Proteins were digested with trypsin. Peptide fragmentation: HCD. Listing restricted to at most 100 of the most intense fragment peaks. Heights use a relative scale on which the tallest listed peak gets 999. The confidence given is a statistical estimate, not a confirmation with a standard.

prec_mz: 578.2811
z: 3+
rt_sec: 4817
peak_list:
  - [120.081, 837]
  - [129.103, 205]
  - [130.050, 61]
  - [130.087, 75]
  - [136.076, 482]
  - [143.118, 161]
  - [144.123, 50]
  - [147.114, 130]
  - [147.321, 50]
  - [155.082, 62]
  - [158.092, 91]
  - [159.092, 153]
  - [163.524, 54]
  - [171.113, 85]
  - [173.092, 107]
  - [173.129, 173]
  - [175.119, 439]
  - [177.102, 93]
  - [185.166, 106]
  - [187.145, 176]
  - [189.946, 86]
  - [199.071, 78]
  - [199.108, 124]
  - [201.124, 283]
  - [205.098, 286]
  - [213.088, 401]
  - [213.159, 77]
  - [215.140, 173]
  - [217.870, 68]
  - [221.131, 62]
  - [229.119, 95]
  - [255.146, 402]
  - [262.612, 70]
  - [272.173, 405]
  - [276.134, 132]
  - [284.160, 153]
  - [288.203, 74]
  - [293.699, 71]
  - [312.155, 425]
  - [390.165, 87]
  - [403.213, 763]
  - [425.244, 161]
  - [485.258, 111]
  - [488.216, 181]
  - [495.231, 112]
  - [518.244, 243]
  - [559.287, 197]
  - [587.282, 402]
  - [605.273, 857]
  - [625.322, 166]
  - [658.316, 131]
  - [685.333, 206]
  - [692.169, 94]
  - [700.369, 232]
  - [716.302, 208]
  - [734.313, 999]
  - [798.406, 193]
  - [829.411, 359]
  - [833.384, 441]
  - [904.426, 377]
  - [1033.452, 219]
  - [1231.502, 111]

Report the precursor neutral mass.
First m/z − 1.00728, then × 3: 1731.821 Da.

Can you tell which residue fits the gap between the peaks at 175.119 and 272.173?
Observed 97.054, residue mass 97.053, matched to proline (P).

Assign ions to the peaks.
y1 (175.12) | y2 (272.17) | y3 (403.21) | y4 (518.24) | y5 (605.27) | y6 (734.31) | y7 (833.38) | y8 (904.43) | b2 (205.10) | b3 (276.13) | b5 (488.22) | b6 (587.28) | b7 (700.37) | b8 (829.41) | y1-NH3 (158.09) | y2-NH3 (255.15) | y6-H2O (716.30) | a2 (177.10) | a6 (559.29) | internal AV-CO (143.12) | internal AV (171.11) | internal VI-CO (185.17) | internal VE-CO (201.12) | internal PD (213.09) | internal VI (213.16) | internal VE (229.12) | internal PDV (312.16) | internal PDVIEA (625.32) | F immonium (120.08)

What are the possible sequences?
FGAPDVIEAVESDMPR (99%)

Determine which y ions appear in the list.
y1, y2, y3, y4, y5, y6, y7 and y8.

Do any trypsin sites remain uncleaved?
It has none.